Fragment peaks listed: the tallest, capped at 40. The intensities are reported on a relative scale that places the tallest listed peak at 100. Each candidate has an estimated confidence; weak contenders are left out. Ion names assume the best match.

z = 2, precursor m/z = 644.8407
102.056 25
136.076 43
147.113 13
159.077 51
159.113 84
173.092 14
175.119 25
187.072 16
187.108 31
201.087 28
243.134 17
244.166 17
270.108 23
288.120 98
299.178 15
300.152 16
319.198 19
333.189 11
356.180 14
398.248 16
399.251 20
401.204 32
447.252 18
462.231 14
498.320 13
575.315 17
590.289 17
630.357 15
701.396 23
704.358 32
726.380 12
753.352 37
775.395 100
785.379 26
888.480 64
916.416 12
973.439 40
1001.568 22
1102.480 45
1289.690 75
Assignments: {"imm(E)": 102.06, "y1": 147.11, "b2": 159.08, "internal-AT": 173.09, "internal-GE": 187.07, "internal-AE": 201.09, "internal-EL": 243.13, "b3-H2O": 270.11, "b3": 288.12, "y3": 319.20, "b4": 401.20, "y5": 447.25, "y6": 575.32, "y7": 704.36, "y8": 775.40, "y9": 888.48, "y10": 1001.57}
Likeliest peptide: TGELLAEQGATAK [confident, 99%]
Modified residues: none | Molecular formula: C54H93N15O21 | Precursor error: -0.2 ppm | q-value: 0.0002 | From protein: Chaperone protein ClpB (clpB, A0ABY3Z426) | Position in protein: 123-135 | Observed mass: 1287.667 Da | Order not fixed by the main ion series: T1-G2, G9-A10, T11-A12

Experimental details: Species: Streptomyces rimosus subsp. rimosus. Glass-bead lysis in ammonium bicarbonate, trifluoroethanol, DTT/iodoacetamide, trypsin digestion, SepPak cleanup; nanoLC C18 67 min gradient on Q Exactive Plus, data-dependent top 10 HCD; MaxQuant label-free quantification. Sample conditions: material: cells. The peptides result from digestion with trypsin. Fragments with a clear isotope pattern were recalculated as singly charged ions.